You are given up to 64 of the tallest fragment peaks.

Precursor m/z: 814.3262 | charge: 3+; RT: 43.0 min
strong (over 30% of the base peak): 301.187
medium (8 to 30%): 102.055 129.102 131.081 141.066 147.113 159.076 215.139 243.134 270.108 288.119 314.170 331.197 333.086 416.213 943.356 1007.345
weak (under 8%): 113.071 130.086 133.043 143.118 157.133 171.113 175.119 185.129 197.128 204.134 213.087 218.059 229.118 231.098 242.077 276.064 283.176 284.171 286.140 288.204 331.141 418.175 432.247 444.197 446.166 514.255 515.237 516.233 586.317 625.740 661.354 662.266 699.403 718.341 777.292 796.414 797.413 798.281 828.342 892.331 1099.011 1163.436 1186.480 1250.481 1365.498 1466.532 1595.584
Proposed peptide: GTELDC[+57.0215]GIETDSGVDDDM[+15.9949]AC[+57.0215]HK
How sure: secure
Modifications: carbamidomethylation on C6, oxidation on M18 and carbamidomethylation on C20
Calculated mass: 2439.9465 Da
Precursor mass error: +4.2 ppm
Explained intensity: 42%
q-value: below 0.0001
From protein: Caspase-3 (CASP3, P42574)
Order not fixed by the main ion series: G1-T2, L4-D5, C6-I8, G13-V14
Fragment annotation:
102.055: Imm-E
129.102: y(1)-H2O+
130.086: y(1)-NH3+
131.081: a(2)+
133.043: Imm-C(cam)
141.066: b(2)-H2O+
147.113: y(1)+
159.076: b(2)+
270.108: b(3)-H2O+
284.171: y(2)+
288.119: b(3)+
331.141: internal-C[+57.0215]GI
333.086: internal-DC[+57.0215]G
444.197: y(3)+
446.166: internal-LDC[+57.0215]G
515.237: y(4)+
516.233: b(5)+
625.740: y(11)++
662.266: y(5)+
777.292: y(6)+
828.342: b(8)-H2O+
892.331: y(7)+
943.356: y(8)-CH4SO+
1007.345: y(8)+
1163.436: y(10)+
1186.480: y(11)-CH4SO+
1250.481: y(11)+
1365.498: y(12)+
1466.532: y(13)+
1595.584: y(14)+

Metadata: Organism of origin: Homo sapiens. Recorded for this sample: strain: VCaP; material: prostate cancer cell line. Digestion protease: trypsin. Instrument: Q Exactive Plus (fragmentation by HCD).